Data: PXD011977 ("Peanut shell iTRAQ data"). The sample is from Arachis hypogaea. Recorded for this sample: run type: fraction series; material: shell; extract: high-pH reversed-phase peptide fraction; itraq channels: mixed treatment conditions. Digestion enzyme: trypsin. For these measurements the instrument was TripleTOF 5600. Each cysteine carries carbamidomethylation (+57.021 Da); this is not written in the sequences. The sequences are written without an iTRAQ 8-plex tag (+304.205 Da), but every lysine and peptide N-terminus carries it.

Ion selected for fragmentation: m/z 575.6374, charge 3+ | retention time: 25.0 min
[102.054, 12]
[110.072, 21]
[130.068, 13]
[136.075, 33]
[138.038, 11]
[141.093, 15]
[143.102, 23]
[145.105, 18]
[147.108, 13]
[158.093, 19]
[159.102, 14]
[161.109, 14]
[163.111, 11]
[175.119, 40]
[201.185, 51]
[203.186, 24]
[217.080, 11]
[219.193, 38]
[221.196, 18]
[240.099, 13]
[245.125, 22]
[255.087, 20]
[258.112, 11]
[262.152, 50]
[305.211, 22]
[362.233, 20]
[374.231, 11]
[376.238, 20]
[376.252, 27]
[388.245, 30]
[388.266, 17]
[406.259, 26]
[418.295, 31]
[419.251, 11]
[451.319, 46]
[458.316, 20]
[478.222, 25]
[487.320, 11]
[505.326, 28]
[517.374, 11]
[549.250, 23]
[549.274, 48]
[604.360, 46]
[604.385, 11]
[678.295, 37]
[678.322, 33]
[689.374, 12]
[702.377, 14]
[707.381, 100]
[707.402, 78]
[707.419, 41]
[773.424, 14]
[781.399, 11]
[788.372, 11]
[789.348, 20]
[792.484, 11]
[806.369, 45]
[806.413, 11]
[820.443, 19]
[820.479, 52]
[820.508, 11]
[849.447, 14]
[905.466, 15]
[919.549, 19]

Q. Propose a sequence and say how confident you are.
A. TVSDIVQEASESR (0.99)

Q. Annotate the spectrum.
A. 175.119 [y1], 262.152 [y2], 478.222 [y4], 678.295 [y6], 806.369 [y7], 406.259 [b1], 505.326 [b2], 707.381 [b4], 820.479 [b5], 919.549 [b6], 158.093 [y1-17], 245.125 [y2-17], 789.348 [y7-17], 487.320 [b2-18], 689.374 [b4-18], 102.054 [immonium E], 305.211 [whole tag]

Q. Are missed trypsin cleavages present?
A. Missed sites: 0.